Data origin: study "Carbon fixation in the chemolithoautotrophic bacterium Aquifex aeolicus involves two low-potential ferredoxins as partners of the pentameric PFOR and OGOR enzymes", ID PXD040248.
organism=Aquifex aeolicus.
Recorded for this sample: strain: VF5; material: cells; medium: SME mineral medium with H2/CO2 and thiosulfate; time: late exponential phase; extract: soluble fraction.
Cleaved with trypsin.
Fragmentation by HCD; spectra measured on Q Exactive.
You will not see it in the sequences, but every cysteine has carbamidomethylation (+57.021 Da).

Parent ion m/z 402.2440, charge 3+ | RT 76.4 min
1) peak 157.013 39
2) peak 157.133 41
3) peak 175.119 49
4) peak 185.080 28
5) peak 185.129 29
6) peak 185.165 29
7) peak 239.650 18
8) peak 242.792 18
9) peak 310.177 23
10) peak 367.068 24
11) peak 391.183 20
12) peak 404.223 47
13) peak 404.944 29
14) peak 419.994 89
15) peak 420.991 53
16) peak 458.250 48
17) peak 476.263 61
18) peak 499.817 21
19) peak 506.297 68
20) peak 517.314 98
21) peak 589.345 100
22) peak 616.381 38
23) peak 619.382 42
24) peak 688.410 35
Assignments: y1 175.119; y3 404.223; y4 517.314; y5 616.381; b4 476.263; b5 589.345; b6 688.410; b4-H2O 458.250
Best candidate: RAFTLVLQTR
Reliability: 99%
Runners-up: none
PTMs: none; Precursor error: +1.1 ppm; Bond coverage: 5 of 9; Species: Aquifex aeolicus; Stretches of unproven order: R1-T4, Q8-T9